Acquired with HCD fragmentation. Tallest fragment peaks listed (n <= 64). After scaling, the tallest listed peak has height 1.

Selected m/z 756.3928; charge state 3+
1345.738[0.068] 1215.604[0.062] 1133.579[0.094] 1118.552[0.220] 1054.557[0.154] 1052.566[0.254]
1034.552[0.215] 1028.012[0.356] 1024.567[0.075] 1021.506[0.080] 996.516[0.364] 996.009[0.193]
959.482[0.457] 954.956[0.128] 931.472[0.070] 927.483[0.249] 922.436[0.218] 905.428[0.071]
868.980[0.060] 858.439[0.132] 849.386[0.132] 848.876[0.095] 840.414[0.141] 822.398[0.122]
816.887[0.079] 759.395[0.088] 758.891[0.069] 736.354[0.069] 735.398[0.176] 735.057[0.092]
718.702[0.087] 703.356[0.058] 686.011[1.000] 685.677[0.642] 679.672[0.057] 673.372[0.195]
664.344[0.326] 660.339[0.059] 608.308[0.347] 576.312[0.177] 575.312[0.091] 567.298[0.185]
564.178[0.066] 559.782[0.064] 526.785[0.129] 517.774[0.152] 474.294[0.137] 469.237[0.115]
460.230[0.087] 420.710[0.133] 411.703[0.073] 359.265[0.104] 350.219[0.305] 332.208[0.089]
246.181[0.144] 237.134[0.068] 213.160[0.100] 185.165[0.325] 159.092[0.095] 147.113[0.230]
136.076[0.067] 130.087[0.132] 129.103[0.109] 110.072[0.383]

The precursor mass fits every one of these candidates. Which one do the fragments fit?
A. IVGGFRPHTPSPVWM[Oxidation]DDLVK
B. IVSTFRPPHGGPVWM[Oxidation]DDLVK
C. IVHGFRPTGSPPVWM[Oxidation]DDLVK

Option C.

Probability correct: 0.99
Assigned peaks:
y1	147.113
y2	246.181
y3	359.265
y4	474.294
y6	736.354
y7	922.436
y8	1021.506
y9	1118.552
y9^2	559.782
y10	1215.604
y10^2	608.308
y17^2	959.482
y18^2	1028.012
y18^3	685.677
y19^3	718.702
b2	213.160
b3	350.219
b10	1052.566
b10^2	526.785
b11^2	575.312
b13	1345.738
b13^2	673.372
b17^2	954.956
y1-H2O	129.103
y1-NH3	130.087
y7-CH4SO	858.439
y9-CH4SO	1054.557
y10-CH4SO^2	576.312
y17-CH4SO^2	927.483
y18-CH4SO^2	996.009
b3-H2O	332.208
b10-H2O	1034.552
a2	185.165
a10	1024.567
precursor-CH4SO^3	735.057
int. VH	237.134
int. WM[Oxidation]DD	564.178
imm. H	110.072
imm. W	159.092
y18^3 iso1	686.011
y18-CH4SO^2 iso1	996.516